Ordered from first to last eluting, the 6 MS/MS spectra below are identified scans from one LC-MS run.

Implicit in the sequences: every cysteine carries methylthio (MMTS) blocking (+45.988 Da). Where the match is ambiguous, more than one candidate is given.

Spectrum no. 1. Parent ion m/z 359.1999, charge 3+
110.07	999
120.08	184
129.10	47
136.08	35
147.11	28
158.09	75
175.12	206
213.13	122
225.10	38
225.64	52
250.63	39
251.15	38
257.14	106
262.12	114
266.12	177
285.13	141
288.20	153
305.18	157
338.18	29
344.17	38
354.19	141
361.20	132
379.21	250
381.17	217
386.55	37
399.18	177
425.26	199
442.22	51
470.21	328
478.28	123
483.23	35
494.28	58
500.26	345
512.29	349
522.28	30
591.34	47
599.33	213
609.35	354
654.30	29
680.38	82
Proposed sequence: HLSFPYRR (0.95)
Bond coverage: 5 of 7
Fragment assignments:
110.07	999	imm H
120.08	184	imm F
129.10	47	n/a
136.08	35	imm Y
147.11	28	n/a
158.09	75	y1-NH3
175.12	206	y1
213.13	122	n/a
225.10	38	n/a
225.64	52	n/a
250.63	39	n/a
251.15	38	b2
257.14	106	n/a
262.12	114	n/a
266.12	177	n/a
285.13	141	n/a
288.20	153	n/a
305.18	157	n/a
338.18	29	b3
344.17	38	n/a
354.19	141	n/a
361.20	132	n/a
379.21	250	n/a
381.17	217	n/a
386.55	37	n/a
399.18	177	n/a
425.26	199	n/a
442.22	51	n/a
470.21	328	n/a
478.28	123	n/a
483.23	35	n/a
494.28	58	y3
500.26	345	n/a
512.29	349	n/a
522.28	30	n/a
591.34	47	y4
599.33	213	n/a
609.35	354	n/a
654.30	29	n/a
680.38	82	n/a
Looks chimeric with: HFNAPSHIR/3 at m/z 360.19, with 285.13 is b2; 288.20 is y2; 399.18 is b3; 425.26 is y3; 470.21 is b4; 512.29 is y4; 609.35 is y5; 654.30 is b6; 680.38 is y6

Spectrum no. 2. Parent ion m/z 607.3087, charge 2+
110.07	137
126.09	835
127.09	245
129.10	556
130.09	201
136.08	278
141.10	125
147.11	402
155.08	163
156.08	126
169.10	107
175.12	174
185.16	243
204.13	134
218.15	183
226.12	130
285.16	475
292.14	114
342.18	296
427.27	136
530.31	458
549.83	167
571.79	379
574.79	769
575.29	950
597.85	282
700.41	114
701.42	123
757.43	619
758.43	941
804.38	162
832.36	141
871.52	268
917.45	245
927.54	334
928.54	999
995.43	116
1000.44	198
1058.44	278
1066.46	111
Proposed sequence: APQLEQEDVGK (0.90)
Bond coverage: 6 of 10
Fragment assignments:
110.07	137	n/a
126.09	835	n/a
127.09	245	n/a
129.10	556	y1-H2O
130.09	201	y1-NH3
136.08	278	n/a
141.10	125	a2
147.11	402	y1
155.08	163	n/a
156.08	126	n/a
169.10	107	b2
175.12	174	n/a
185.16	243	n/a
204.13	134	y2
218.15	183	n/a
226.12	130	n/a
285.16	475	n/a
292.14	114	n/a
342.18	296	n/a
427.27	136	n/a
530.31	458	n/a
549.83	167	n/a
571.79	379	y10++
574.79	769	n/a
575.29	950	n/a
597.85	282	n/a
700.41	114	n/a
701.42	123	n/a
757.43	619	n/a
758.43	941	n/a
804.38	162	y7
832.36	141	n/a
871.52	268	n/a
917.45	245	y8
927.54	334	n/a
928.54	999	n/a
995.43	116	n/a
1000.44	198	n/a
1058.44	278	n/a
1066.46	111	n/a

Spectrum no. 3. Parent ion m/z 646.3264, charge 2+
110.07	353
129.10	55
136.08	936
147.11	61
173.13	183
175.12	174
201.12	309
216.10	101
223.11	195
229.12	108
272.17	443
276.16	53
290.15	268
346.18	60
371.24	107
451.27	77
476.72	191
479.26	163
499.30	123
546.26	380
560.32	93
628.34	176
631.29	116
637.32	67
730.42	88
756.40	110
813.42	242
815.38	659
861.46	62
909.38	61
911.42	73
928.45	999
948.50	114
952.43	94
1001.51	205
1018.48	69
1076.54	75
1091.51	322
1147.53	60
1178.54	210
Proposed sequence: SQQSMAVGSLGAR (0.90) / LSYNGQEQVPR at M+1 (0.05)
More than one peptide fits the precursor and some of the fragments.
Bond coverage: 6 of 12
Fragment assignments (top candidate):
110.07	353	n/a
129.10	55	n/a
136.08	936	n/a
147.11	61	n/a
173.13	183	n/a
175.12	174	y1
201.12	309	n/a
216.10	101	b2
223.11	195	n/a
229.12	108	n/a
272.17	443	n/a
276.16	53	n/a
290.15	268	n/a
346.18	60	n/a
371.24	107	n/a
451.27	77	n/a
476.72	191	n/a
479.26	163	n/a
499.30	123	n/a
546.26	380	n/a
560.32	93	y6
628.34	176	n/a
631.29	116	n/a
637.32	67	parent-H2O++
730.42	88	y8
756.40	110	n/a
813.42	242	n/a
815.38	659	n/a
861.46	62	y9
909.38	61	n/a
911.42	73	n/a
928.45	999	n/a
948.50	114	y10
952.43	94	n/a
1001.51	205	n/a
1018.48	69	n/a
1076.54	75	y11
1091.51	322	n/a
1147.53	60	n/a
1178.54	210	n/a
Looks chimeric with: DLLHPSPEEEK/2 at m/z 647.32, with 147.11 is y1; 229.12 is b2; 276.16 is y2; 479.26 is b4; 631.29 is y5; 815.38 is y7; 1018.48 is b9

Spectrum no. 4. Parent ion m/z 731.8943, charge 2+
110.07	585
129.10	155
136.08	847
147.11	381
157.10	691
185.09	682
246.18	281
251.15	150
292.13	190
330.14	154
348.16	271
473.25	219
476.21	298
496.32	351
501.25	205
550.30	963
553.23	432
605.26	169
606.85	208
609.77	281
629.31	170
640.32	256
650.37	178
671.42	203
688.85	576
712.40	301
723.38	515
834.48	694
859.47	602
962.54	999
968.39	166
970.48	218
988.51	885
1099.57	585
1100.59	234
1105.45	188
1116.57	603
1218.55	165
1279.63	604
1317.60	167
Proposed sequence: YSLHQYNIVGLR (0.99)
Bond coverage: 6 of 11
Fragment assignments:
110.07	585	imm H
129.10	155	n/a
136.08	847	imm Y
147.11	381	n/a
157.10	691	n/a
185.09	682	n/a
246.18	281	n/a
251.15	150	n/a
292.13	190	n/a
330.14	154	n/a
348.16	271	n/a
473.25	219	a4
476.21	298	n/a
496.32	351	n/a
501.25	205	b4
550.30	963	y9++
553.23	432	n/a
605.26	169	n/a
606.85	208	y10++
609.77	281	n/a
629.31	170	b5
640.32	256	n/a
650.37	178	y11++
671.42	203	y6
688.85	576	n/a
712.40	301	n/a
723.38	515	parent-NH3++
834.48	694	y7
859.47	602	n/a
962.54	999	y8
968.39	166	n/a
970.48	218	n/a
988.51	885	n/a
1099.57	585	n/a
1100.59	234	n/a
1105.45	188	n/a
1116.57	603	n/a
1218.55	165	n/a
1279.63	604	n/a
1317.60	167	n/a
Looks chimeric with: SPYQEFTDHLVK/2 at m/z 732.36, with 147.11 is y1; 185.09 is b2; 246.18 is y2; 348.16 is b3; 476.21 is b4; 496.32 is y4; 605.26 is b5; 712.40 is y6; 859.47 is y7; 988.51 is y8; 1105.45 is b9; 1116.57 is y9; 1218.55 is b10; 1279.63 is y10; 1317.60 is b11

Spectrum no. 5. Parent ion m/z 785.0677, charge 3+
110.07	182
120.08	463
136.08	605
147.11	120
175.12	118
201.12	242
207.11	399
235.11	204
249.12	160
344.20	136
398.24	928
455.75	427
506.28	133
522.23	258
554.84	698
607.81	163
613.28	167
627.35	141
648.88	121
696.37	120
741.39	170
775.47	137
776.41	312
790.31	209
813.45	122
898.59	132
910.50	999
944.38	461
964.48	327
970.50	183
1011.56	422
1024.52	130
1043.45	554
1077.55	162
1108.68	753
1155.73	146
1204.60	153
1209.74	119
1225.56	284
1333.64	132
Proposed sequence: LPTEEACPGVLSVTPSVTQPPGK (0.90)
Bond coverage: 9 of 22
Fragment assignments:
110.07	182	n/a
120.08	463	n/a
136.08	605	n/a
147.11	120	y1
175.12	118	n/a
201.12	242	internal LS
207.11	399	n/a
235.11	204	n/a
249.12	160	n/a
344.20	136	n/a
398.24	928	y4
455.75	427	y9++
506.28	133	y10++
522.23	258	n/a
554.84	698	n/a
607.81	163	n/a
613.28	167	n/a
627.35	141	y6
648.88	121	n/a
696.37	120	n/a
741.39	170	n/a
775.47	137	n/a
776.41	312	n/a
790.31	209	b7
813.45	122	y8
898.59	132	n/a
910.50	999	y9
944.38	461	b9
964.48	327	n/a
970.50	183	n/a
1011.56	422	n/a
1024.52	130	n/a
1043.45	554	b10
1077.55	162	n/a
1108.68	753	n/a
1155.73	146	n/a
1204.60	153	n/a
1209.74	119	n/a
1225.56	284	b12-H2O
1333.64	132	n/a

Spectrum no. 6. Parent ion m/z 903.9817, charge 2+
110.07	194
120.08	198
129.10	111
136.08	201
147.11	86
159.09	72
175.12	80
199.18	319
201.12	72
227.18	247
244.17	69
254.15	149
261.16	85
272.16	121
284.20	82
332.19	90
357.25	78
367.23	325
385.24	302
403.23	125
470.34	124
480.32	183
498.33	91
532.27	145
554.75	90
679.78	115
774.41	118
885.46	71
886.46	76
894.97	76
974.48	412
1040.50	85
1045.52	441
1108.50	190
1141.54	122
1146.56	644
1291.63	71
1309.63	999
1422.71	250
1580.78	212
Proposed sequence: LLGTIYTAAEEIEAAGGK (0.99)
Bond coverage: 13 of 17
Fragment assignments:
110.07	194	n/a
120.08	198	n/a
129.10	111	y1-H2O
136.08	201	imm Y
147.11	86	y1
159.09	72	n/a
175.12	80	n/a
199.18	319	a2
201.12	72	n/a
227.18	247	b2
244.17	69	n/a
254.15	149	internal LGT-H2O
261.16	85	y3
272.16	121	internal LGT
284.20	82	b3
332.19	90	y4
357.25	78	a4
367.23	325	b4-H2O
385.24	302	b4
403.23	125	y5
470.34	124	a5
480.32	183	b5-H2O
498.33	91	b5
532.27	145	y6
554.75	90	n/a
679.78	115	n/a
774.41	118	y8
885.46	71	n/a
886.46	76	n/a
894.97	76	parent-H2O++
974.48	412	y10
1040.50	85	n/a
1045.52	441	y11
1108.50	190	n/a
1141.54	122	n/a
1146.56	644	y12
1291.63	71	y13-H2O
1309.63	999	y13
1422.71	250	y14
1580.78	212	y16

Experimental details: Species of origin: Rattus norvegicus. Liver powder solubilised in 1% SDS, reduced with TCEP, alkylated with MMTS, SP4 cleanup, Lys-C/trypsin digestion, C18 desalting; 50 cm C18 nanoLC, 120 min gradient, Orbitrap Exploris 480 DDA with FAIMS (-40/-60 V). Sample conditions: strain: BXH6 recombinant inbred; material: liver; genotype: Tuft1 nonsense mutant. Digestion: trypsin. The mass spectrometer used was Orbitrap Exploris 480, with HCD as the fragmentation method.